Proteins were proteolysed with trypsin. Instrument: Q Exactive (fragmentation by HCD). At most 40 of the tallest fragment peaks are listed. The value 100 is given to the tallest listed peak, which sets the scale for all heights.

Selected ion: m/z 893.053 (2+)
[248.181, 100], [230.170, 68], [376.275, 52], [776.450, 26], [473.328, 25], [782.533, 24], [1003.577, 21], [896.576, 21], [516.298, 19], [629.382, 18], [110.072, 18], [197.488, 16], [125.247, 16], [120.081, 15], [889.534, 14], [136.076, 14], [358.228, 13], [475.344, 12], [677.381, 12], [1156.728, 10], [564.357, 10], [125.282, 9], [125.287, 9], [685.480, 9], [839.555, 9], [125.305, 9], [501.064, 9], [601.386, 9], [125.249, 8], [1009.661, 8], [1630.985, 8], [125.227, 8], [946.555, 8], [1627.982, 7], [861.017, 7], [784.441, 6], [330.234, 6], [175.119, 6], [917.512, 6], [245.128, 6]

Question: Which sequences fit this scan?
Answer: [TMT6plex]-QGTIFLGGPPLVK[TMT6plex] - 0.99

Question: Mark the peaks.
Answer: {"Imm-F": 120.081, "intact tag": 230.170, "a1": 330.234, "b1": 358.228, "y1": 376.275, "y2": 475.344, "b3": 516.298, "a4": 601.386, "b4": 629.382, "y4": 685.480, "b5": 776.450, "y5": 782.533, "y6": 839.555, "b6": 889.534, "y7": 896.576, "b7": 946.555, "b8": 1003.577, "y8": 1009.661, "y9": 1156.728}